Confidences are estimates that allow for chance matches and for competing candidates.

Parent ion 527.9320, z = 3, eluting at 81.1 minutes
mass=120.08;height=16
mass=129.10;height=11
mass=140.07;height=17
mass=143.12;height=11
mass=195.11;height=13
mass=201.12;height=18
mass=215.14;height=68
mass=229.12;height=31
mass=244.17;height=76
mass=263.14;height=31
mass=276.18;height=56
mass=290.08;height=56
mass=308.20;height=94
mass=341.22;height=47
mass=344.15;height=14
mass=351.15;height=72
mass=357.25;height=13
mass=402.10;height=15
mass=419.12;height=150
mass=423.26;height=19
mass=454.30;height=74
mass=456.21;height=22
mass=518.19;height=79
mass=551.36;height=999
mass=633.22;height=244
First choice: C[+57.0215]EEVDIDAVPPLPK - 99%
Mods: carbamidomethylation on C1; Theoretical neutral mass: 1580.7756 Da; Precursor mass error: -0.9 ppm; Intensity explained: 86%; Bond coverage: 8 of 13; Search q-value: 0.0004; Source protein: Mimecan (OGN, P20774); Neutral mass: 1580.774 Da; Specificity: one end was not made by the enzyme; Stretches of unproven order: C1-E2, I6-V9, P13-K14
Peak identities:
y1-H2O	129.10
internal PP	195.11
internal EV-CO	201.12
internal EV	229.12
y2	244.17
y5++	276.18
b2	290.08
internal PPL	308.20
internal EVD	344.15
y3	357.25
b3	419.12
y4	454.30
b4	518.19
y5	551.36
b5	633.22

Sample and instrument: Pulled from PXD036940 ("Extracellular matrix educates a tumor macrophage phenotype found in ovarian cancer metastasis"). Source species: Homo sapiens. The study asks whether the tumor extracellular matrix directly educates tumor-associated macrophage phenotypes in ovarian cancer omental metastasis. Patient metastatic tissues were decellularized, and their ECM composition was profiled by ECM-focused proteomics; these profiles were grouped into ECM composition groups and related to disease score and immune cell counts. Monocytes were then cultured on the decellularized tissues. Conditions of this sample: clinical group: ovarian cancer metastasis; extract: ECM enrichment, urea solubilization, trypsin digest. Proteins were subjected to digestion with trypsin. Acquisition instrument: Q Exactive.